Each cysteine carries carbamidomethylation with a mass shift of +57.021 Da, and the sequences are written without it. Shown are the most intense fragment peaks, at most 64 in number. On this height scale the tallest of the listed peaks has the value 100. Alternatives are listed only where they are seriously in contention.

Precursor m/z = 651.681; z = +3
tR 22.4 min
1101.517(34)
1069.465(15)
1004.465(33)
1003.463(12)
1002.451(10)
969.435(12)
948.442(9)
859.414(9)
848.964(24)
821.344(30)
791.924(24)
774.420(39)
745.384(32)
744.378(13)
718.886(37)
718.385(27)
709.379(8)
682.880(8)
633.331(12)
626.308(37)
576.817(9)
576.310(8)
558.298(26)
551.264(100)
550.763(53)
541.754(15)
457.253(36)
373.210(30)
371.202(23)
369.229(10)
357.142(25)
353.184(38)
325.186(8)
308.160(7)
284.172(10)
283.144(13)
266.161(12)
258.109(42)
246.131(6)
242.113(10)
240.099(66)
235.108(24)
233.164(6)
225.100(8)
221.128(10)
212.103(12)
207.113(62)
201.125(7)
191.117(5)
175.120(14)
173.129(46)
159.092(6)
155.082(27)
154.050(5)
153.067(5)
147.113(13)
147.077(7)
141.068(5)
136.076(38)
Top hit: EQLFAVNHDKLTSVSHK, high
Mods: none
Molecular formula: C86H137N25O27
Explained intensity: 27%
Backbone bonds with an ion: 8 of 16
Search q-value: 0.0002
Protein match: Presequence protease, mitochondrial (Pitrm1, Q8K411)
Order not fixed by the main ion series: E1-Q2, L3-F4, H8-V14
Fragment matches:
147.11,y1
284.17,y2
371.20,y3
576.31,y10²⁺
633.33,y11²⁺
682.88,y12²⁺
718.39,y13²⁺
258.11,b2
791.92,b14²⁺
266.16,y2-H2O
709.38,y13-H2O²⁺
240.10,b2-H2O
353.18,b3-H2O
576.82,y10²⁺ isotope
718.89,y13²⁺ isotope

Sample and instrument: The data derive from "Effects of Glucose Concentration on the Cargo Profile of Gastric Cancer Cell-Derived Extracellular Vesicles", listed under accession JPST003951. The material is from Mus musculus. The sample: strain: GAN-KP gastric cancer cells; material: extracellular vesicles from conditioned medium. Digest: trypsin. The instrument was Q Exactive.